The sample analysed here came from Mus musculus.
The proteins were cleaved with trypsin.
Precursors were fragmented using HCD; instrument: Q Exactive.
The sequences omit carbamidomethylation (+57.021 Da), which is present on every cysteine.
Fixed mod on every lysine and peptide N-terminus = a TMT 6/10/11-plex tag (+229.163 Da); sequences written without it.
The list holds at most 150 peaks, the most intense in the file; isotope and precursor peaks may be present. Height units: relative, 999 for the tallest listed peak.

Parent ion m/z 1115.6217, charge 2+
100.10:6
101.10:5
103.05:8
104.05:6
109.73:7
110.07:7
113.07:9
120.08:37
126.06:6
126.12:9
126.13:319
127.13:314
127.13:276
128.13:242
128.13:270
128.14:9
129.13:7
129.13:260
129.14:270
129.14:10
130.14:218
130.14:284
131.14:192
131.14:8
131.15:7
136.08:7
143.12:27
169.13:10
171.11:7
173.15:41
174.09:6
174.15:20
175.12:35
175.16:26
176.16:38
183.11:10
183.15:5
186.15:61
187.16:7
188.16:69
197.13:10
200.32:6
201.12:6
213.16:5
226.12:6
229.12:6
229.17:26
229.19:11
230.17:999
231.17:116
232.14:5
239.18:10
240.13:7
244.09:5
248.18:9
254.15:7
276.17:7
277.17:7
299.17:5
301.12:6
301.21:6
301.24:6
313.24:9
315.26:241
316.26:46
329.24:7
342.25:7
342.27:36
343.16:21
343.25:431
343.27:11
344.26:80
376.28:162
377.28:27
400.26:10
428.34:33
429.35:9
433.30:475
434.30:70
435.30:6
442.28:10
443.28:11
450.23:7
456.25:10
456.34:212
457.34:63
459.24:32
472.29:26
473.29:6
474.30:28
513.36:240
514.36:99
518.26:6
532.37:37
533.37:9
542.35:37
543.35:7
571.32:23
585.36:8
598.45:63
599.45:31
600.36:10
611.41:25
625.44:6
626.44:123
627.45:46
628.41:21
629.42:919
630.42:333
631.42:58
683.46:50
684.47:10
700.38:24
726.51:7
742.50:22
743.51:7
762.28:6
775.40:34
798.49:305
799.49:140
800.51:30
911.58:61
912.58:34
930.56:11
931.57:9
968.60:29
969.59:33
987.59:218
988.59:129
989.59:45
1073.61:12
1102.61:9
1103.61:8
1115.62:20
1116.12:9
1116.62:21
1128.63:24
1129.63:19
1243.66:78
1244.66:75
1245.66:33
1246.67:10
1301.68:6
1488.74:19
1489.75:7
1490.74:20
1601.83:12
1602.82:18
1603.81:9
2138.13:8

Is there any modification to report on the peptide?
The answer is yes: deamidation on N10.

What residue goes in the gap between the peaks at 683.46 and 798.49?
The gap is 115.03, which matches aspartate (D), residue mass 115.03.

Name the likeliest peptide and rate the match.
ILGLGDLGCN[Deamidated]GMGIPVGK
Assignment confidence: 99%
Not ruled out: none in contention

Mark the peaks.
  376.28 y1
  433.30 y2
  532.37 y3
  629.42 y4
  742.50 y5
  930.56 y7
  987.59 y8
  1102.61 y9
  343.25 b1
  456.34 b2
  513.36 b3
  626.44 b4
  683.46 b5
  798.49 b6
  911.58 b7
  968.60 b8
  1128.63 b9
  1243.66 b10
  1488.74 b13
  1601.83 b14
  611.41 y4-H2O
  315.26 a1
  428.34 a2
  598.45 a4
  1115.62 parent^2+
  143.12 internal-LG-CO
  169.13 internal-PV-CO
  171.11 internal-LG
  197.13 internal-PV
  201.12 internal-DL-CO
  229.12 internal-DL
  254.15 internal-PVG
  343.16 internal-GLGD
  104.05 imm. M
  230.17 cleaved tag
  126.12 tag reporter
  126.13 tag reporter
  127.13 tag reporter
  127.13 tag reporter
  128.13 tag reporter
  128.13 tag reporter
  128.14 tag reporter
  129.13 tag reporter
  129.13 tag reporter
  129.14 tag reporter
  129.14 tag reporter
  130.14 tag reporter
  130.14 tag reporter
  131.14 tag reporter
  131.14 tag reporter
  131.15 tag reporter
  231.17 cleaved tag isotope
  316.26 a1 isotope
  344.26 b1 isotope
  377.28 y1 isotope
  429.35 a2 isotope
  434.30 y2 isotope
  435.30 y2 2nd isotope
  457.34 b2 isotope
  514.36 b3 isotope
  533.37 y3 isotope
  599.45 a4 isotope
  627.45 b4 isotope
  630.42 y4 isotope
  631.42 y4 2nd isotope
  684.47 b5 isotope
  743.51 y5 isotope
  799.49 b6 isotope
  912.58 b7 isotope
  931.57 y7 isotope
  969.59 b8 isotope
  988.59 y8 isotope
  989.59 y8 2nd isotope
  1103.61 y9 isotope
  1116.12 parent^2+ isotope
  1116.62 parent^2+ 2nd isotope
  1129.63 b9 isotope
  1244.66 b10 isotope
  1245.66 b10 2nd isotope
  1246.67 b10 3rd isotope
  1489.75 b13 isotope
  1602.82 b14 isotope
  1603.81 b14 2nd isotope